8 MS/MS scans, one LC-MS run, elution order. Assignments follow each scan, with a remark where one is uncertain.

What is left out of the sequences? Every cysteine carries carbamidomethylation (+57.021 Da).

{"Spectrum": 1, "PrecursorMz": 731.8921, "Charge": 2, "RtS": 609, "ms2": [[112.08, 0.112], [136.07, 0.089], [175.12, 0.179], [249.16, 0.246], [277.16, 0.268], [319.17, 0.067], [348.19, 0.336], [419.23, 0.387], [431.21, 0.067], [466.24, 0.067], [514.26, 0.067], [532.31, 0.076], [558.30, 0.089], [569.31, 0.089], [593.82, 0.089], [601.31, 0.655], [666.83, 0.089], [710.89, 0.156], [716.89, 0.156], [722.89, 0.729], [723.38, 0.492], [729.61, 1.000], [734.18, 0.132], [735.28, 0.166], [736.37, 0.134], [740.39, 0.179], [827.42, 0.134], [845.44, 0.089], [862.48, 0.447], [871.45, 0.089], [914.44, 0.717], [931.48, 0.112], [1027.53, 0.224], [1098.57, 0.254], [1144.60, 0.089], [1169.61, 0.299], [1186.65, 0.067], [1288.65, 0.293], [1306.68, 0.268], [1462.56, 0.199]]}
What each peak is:
ion	m/z
immonium Y	136.07
y1	175.12
a2	249.16
b2	277.16
y3	319.17
b3	348.19
b4	419.23
y9 2+	466.24
y10-NH3 2+	514.26
b5	532.31
y11 2+	558.30
y12 2+	593.82
y6	601.31
y13-NH3 2+	666.83
precursor-H2O 2+	722.89
precursor-NH3 2+	723.38
y7-NH3	740.39
y8-NH3	827.42
b8-NH3	845.44
b8	862.48
y9-NH3	914.44
y9	931.48
y10-NH3	1027.53
y11-NH3	1098.57
b11	1144.60
y12-NH3	1169.61
b13	1288.65
First choice: LYAAISSRPGQSGR
Confidence: 99%
Next best: n/a

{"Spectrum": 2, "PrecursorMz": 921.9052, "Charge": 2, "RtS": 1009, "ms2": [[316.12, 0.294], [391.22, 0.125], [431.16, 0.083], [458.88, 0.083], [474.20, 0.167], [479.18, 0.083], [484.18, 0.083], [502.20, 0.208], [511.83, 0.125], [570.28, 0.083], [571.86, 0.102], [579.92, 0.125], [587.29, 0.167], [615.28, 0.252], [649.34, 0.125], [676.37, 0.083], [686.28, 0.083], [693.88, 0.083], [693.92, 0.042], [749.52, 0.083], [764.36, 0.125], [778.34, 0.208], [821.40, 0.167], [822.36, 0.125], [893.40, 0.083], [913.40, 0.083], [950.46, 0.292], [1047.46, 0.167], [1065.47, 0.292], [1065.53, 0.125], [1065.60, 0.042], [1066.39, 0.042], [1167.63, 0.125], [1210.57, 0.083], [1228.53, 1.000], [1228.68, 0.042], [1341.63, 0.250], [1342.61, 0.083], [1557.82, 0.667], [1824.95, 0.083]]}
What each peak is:
ion	m/z
b3	316.12
a4	474.20
b4-H2O	484.18
b4	502.20
b5	615.28
y6	649.34
y13 2+	764.36
b6	778.34
y8	821.40
precursor-NH3 2+	913.40
y9	950.46
y10-H2O	1047.46
y10	1065.47
y11	1228.53
y12	1341.63
First choice: AEDWLYDEGDDSTKAK
Confidence: 90%
Next best: n/a

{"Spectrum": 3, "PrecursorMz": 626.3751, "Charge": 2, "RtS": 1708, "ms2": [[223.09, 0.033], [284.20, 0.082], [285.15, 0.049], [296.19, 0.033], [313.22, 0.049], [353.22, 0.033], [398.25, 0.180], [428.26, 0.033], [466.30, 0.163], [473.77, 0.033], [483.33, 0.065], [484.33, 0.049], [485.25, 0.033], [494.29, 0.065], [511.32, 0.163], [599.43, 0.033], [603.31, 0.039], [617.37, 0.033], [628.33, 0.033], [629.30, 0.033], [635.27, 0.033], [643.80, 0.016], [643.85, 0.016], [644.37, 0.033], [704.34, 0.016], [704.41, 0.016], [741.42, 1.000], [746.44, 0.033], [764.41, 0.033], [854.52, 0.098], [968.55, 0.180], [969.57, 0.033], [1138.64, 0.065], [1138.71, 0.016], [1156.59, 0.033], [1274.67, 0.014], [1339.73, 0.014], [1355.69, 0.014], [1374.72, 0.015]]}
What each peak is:
ion	m/z
b3	284.20
int. GLN	285.15
b4	398.25
b5-NH3	494.29
b5	511.32
precursor-H2O 2+	617.37
y5	644.37
y6	741.42
y7	854.52
y8	968.55
y10	1138.64
First choice: LGLNIPLNEIR
Confidence: 99%
Next best: n/a

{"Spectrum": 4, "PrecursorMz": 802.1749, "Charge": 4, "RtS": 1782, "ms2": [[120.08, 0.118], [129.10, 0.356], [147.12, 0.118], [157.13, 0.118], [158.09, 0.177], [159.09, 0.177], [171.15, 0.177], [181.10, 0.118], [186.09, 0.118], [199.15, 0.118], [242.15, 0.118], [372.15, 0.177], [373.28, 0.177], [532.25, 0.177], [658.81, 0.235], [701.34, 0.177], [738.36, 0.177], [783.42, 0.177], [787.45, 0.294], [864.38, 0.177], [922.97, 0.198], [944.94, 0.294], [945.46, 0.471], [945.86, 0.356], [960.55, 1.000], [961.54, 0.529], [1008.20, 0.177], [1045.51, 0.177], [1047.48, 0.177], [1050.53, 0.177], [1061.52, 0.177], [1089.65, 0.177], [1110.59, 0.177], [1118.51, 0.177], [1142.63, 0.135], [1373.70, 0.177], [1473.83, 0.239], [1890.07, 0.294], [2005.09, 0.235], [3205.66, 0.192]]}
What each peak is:
ion	m/z
y1-H2O	129.10
a2	158.09
b2	186.09
b4	372.15
y3	373.28
b12 2+	658.81
b21-H2O 2+	1050.53
y14	1473.83
y18	1890.07
y19	2005.09
precursor	3205.66
First choice: NAGEFKDKPDVDGFLVGGASLKPEFVDIIK
Confidence: 60%
Next best: n/a

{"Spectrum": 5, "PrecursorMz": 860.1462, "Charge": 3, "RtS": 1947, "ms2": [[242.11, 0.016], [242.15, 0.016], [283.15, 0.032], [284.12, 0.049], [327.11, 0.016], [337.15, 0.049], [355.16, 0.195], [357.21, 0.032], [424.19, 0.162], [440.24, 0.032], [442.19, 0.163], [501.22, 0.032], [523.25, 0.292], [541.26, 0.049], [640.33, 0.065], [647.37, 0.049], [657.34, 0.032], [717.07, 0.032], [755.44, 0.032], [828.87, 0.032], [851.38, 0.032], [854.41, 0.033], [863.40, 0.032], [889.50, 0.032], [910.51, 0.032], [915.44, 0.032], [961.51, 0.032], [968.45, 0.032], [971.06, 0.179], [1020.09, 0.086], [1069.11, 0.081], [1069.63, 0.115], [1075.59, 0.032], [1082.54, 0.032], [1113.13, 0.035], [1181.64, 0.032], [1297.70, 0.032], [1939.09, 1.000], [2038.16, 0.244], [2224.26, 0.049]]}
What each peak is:
ion	m/z
b3	284.12
b4-H2O	337.15
b4	355.16
b5	442.19
b6-H2O	523.25
b6	541.26
b7	640.33
y20 2+	1069.11
y18	1939.09
y19	2038.16
y21	2224.26
First choice: (-17.03)-QATASVVPSASSLVITALKEPVRDR
Confidence: 60%
Next best: n/a

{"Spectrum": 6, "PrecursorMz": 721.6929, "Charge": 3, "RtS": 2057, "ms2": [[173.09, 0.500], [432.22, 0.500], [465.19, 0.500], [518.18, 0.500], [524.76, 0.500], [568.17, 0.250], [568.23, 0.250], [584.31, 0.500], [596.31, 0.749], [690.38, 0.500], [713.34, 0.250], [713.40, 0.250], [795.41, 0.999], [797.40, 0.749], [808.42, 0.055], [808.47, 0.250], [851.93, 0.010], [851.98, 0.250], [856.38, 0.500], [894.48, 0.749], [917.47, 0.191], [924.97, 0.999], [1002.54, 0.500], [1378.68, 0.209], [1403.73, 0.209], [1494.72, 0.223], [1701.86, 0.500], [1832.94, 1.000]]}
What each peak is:
ion	m/z
a2	173.09
y6	596.31
y9	795.41
y10	894.48
y18 2+	924.97
First choice: EANPAEWMLQVVGAAPGSHAK
Confidence: 60%
Next best: n/a

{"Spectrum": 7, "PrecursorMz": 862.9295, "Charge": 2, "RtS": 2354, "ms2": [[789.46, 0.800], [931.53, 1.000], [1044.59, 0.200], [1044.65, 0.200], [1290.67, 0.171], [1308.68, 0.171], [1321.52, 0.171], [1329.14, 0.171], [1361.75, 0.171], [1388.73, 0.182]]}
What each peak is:
ion	m/z
y7	789.46
y9	931.53
y10	1044.59
y12	1290.67
First choice: GEFTDMIAAGIIDPFK
Confidence: 90%
Next best: n/a

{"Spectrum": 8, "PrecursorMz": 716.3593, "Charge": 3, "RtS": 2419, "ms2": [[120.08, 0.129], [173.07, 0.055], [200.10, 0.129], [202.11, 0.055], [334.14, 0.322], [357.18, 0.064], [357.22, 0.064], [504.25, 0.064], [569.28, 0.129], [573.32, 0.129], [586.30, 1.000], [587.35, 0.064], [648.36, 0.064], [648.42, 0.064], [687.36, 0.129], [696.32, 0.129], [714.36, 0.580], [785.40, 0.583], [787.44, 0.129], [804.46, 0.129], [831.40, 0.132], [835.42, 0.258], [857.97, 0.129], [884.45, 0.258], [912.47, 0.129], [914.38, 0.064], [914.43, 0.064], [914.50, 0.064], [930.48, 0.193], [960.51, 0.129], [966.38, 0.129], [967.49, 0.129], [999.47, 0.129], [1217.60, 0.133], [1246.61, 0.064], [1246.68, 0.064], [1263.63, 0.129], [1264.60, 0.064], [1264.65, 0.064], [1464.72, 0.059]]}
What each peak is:
ion	m/z
immonium F	120.08
int. FAD	334.14
y5-NH3	569.28
y5	586.30
y6	714.36
y7	785.40
b8	831.40
y8	884.45
b9-H2O	912.47
b9	930.48
y9	999.47
y11	1217.60
b12	1263.63
First choice: MLIGMVDAVFADVAQPDQAR
Confidence: 90%
Next best: n/a

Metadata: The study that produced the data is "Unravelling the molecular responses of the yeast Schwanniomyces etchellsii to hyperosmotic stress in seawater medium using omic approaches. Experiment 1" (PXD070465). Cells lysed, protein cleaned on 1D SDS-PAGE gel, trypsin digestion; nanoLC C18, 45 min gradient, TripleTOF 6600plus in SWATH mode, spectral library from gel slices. The protease used was trypsin. Acquired on TripleTOF 6600+.